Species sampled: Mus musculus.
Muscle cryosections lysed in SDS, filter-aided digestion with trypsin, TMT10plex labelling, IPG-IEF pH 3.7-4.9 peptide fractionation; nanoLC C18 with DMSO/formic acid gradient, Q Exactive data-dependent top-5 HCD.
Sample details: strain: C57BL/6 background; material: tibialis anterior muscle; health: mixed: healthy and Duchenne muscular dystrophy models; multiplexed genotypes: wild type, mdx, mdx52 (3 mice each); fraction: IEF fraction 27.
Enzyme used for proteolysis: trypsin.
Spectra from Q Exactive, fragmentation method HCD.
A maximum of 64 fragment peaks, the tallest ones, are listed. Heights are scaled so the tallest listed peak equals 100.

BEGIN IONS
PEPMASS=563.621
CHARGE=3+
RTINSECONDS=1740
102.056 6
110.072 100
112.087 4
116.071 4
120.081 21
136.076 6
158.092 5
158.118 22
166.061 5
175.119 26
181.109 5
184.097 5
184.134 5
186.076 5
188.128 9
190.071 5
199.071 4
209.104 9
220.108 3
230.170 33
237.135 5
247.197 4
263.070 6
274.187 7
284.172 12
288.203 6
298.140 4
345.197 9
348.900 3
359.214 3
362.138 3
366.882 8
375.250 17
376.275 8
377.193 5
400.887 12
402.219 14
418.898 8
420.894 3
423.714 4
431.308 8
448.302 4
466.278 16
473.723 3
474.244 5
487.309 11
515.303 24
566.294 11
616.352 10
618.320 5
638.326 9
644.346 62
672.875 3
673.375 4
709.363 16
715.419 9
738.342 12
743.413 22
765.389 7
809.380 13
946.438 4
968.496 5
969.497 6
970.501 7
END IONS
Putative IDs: {"[+229.1629]-DGIEVHAGDK[+100.0160]YR": 0.80}
Neutral mass: 1687.841 Da
Peak identities: imm(E) = 102.056, imm(H) = 110.072, imm(R-NH3) = 112.087, imm(Y) = 136.076, y1-NH3 = 158.092, y1 = 175.119, int(HA-CO) = 181.109, int(HA) = 209.104, whole tag = 230.170, int(VH) = 237.135, b1 = 345.197, b2 = 402.219, y7++ = 473.723, a3 = 487.309, b3 = 515.303, y3 = 566.294, a4 = 616.352, b4 = 644.346, a5 = 715.419, y5 = 738.342, b5 = 743.413, y6 = 809.380, y7 = 946.438